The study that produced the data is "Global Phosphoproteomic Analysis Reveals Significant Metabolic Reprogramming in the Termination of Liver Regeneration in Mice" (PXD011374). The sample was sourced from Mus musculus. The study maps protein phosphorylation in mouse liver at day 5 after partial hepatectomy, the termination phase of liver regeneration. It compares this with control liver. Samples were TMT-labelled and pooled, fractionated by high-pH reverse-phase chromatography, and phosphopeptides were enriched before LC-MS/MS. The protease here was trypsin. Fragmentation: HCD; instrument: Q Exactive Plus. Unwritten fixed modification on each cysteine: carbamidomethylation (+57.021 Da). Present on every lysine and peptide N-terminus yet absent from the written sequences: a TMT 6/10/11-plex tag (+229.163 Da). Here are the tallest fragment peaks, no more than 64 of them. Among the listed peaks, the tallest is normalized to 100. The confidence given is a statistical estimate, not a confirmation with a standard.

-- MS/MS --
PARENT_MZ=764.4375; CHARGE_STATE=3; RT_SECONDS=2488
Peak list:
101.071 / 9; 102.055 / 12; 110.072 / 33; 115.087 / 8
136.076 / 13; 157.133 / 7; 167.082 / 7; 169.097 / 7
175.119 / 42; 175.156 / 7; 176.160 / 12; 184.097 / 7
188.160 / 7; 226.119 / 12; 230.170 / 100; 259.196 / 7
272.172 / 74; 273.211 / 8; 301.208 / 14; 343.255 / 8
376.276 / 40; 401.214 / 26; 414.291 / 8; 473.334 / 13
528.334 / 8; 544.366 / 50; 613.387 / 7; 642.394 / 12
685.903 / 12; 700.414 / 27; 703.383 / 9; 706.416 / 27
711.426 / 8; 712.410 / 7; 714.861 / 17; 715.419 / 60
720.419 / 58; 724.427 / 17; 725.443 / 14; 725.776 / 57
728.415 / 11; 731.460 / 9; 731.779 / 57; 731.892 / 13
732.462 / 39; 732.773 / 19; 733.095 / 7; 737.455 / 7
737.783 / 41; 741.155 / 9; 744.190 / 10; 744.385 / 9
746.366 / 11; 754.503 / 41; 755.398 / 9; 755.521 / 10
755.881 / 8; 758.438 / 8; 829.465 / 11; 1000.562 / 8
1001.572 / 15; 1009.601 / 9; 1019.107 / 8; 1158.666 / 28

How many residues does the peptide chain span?
A total of 15 residues.

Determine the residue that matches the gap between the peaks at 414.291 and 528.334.
Subtraction gives 114.043, which matches the residue mass of asparagine (N) (114.043).

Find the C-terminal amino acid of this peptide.
Lysine, K.

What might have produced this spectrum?
- ALNAETPKSS[Phospho]PLPAK - fairly confident, 95%

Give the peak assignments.
tag ion at 230.170; b10-H3PO4++ at 720.419; precursor-H3PO4+++ at 731.779; y3+ at 544.366; y5+ at 754.503; y1+ at 376.276; b1+ at 301.208; b9++ at 685.903; b8++ at 642.394; immonium E at 102.055; b5+ at 728.415; b6+ at 829.465; a1+ at 273.211; b2+ at 414.291; precursor-H2O+++ at 758.438; b3+ at 528.334

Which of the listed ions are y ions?
y1, y3 and y5.

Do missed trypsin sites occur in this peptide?
1 missed, following K8.

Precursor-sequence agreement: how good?
Calculated m/z 764.4375 implies an error of 0.0 ppm.